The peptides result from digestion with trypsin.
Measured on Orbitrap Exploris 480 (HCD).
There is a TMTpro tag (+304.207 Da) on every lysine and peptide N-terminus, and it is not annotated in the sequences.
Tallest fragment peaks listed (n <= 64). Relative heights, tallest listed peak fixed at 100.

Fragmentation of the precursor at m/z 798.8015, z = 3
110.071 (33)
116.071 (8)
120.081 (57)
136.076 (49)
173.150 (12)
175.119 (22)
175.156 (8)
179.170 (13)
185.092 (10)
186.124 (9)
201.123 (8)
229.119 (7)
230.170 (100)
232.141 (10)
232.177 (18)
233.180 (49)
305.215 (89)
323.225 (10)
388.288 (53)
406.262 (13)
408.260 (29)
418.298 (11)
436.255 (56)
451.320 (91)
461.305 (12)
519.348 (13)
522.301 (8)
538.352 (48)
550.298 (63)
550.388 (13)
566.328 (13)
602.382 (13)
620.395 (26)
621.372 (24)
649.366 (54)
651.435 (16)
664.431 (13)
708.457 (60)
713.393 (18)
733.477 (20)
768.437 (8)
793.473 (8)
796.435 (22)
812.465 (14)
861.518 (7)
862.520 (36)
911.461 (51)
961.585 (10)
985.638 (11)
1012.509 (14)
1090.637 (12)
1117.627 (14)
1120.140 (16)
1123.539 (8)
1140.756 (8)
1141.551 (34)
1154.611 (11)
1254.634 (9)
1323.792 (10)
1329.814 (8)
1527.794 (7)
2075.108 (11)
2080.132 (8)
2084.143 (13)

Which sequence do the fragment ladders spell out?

The precursor ion at m/z 798.8015 carries charge 3+, so its neutral mass is 2393.383 Da.

Take water plus a proton (19.018) as the start and read the y series from the C-terminus:
y1 451.320: +432.302 = K(+304.21)
y2 538.352: +87.032 = S
y3 651.435: +113.083 = L/I
y4 708.457: +57.022 = G
y5 1140.756: +432.299 = K(+304.21)
Step from the last y ion to MH+: 1253.63 = an unresolved gap

We read the b series from the N-terminus, starting from a proton (1.007):
b1 436.255: +435.248 = M with the terminal +304.21
b2 550.298: +114.043 = N
b3 649.366: +99.068 = V
b4 796.435: +147.069 = F
b5 911.461: +115.026 = D
b6 1012.509: +101.048 = T
b7 1141.551: +129.042 = E
b8 1254.634: +113.083 = L/I

It matches MNVFDTELKGLSK, which is 2393.381 Da by calculation. These steps cannot tell L from I.

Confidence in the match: confident
Marked peaks:
m/z 451.320: y1
m/z 305.215: tag ion
m/z 550.298: b2
m/z 708.457: y4
m/z 120.081: immonium F
m/z 436.255: b1
m/z 649.366: b3
m/z 911.461: b5
m/z 538.352: y2
m/z 1141.551: b7
m/z 408.260: a1
m/z 621.372: a3
m/z 796.435: b4
m/z 651.435: y3
m/z 1012.509: b6
m/z 1254.634: b8
m/z 1123.539: b7-H2O
m/z 768.437: a4
m/z 1140.756: y5
m/z 522.301: a2
m/z 201.123: int. LS